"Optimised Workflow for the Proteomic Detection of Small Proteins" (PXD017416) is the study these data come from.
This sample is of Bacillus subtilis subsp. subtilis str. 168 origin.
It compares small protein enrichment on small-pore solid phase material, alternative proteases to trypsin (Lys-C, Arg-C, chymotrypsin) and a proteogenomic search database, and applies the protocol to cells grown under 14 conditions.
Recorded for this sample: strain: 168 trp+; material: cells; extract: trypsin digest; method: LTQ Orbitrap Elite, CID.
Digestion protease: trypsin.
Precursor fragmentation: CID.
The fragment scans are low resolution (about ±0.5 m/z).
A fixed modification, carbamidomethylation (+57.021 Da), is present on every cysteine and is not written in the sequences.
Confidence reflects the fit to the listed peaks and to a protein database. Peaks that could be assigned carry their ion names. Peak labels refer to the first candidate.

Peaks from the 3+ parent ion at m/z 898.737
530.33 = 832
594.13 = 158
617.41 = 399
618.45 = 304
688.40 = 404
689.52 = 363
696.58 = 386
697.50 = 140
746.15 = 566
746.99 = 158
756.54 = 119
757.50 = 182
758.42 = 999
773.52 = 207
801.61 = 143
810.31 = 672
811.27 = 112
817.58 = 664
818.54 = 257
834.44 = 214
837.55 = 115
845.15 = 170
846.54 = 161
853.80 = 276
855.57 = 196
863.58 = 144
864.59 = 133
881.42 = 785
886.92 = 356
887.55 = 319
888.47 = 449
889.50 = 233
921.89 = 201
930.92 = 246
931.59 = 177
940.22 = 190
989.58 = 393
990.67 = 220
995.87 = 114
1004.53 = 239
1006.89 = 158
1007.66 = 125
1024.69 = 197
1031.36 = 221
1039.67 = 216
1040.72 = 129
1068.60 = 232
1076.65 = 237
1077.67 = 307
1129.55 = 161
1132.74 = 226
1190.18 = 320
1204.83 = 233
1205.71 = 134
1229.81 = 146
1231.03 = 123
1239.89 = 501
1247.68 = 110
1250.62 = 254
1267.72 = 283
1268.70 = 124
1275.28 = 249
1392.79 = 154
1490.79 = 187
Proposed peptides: none found
Precursor neutral mass: 2693.189 Da